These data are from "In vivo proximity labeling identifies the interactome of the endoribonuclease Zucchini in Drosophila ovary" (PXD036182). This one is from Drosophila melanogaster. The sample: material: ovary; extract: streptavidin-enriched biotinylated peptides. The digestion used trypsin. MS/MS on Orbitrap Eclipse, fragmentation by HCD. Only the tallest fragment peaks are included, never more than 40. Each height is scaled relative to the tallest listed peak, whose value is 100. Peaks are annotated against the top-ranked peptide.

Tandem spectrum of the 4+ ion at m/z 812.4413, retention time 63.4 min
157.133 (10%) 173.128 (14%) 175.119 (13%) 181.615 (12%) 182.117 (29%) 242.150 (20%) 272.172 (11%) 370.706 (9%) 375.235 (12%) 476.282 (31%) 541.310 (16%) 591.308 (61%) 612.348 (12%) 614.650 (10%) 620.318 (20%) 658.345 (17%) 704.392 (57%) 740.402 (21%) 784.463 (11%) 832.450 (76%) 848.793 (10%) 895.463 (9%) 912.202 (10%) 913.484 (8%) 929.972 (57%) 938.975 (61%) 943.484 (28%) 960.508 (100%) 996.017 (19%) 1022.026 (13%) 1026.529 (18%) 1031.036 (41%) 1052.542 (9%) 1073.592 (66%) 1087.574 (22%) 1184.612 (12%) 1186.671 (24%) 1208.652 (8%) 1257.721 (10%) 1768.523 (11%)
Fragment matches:
y1+	175.119
int(LQ)	242.150
b7++	370.706
y3+	375.235
y4+	476.282
b5+	541.310
y5+	591.308
b6+	612.348
y6+	704.392
b7+	740.402
y7+	832.450
b18++	895.463
b19-H2O++	929.972
b19++	938.975
y8-NH3+	943.484
y8+	960.508
b21-H2O++	1022.026
b10+	1026.529
b21++	1031.036
y9+	1073.592
b22++	1087.574
b12+	1184.612
y10+	1186.671
y11+	1257.721
Best candidate: GRDVIAQAQSGTGKTATFSIAILQQIDTSIR
Posterior probability: 99%
Close rivals: none
Mods: none | Monoisotopic mass: 3245.7368 Da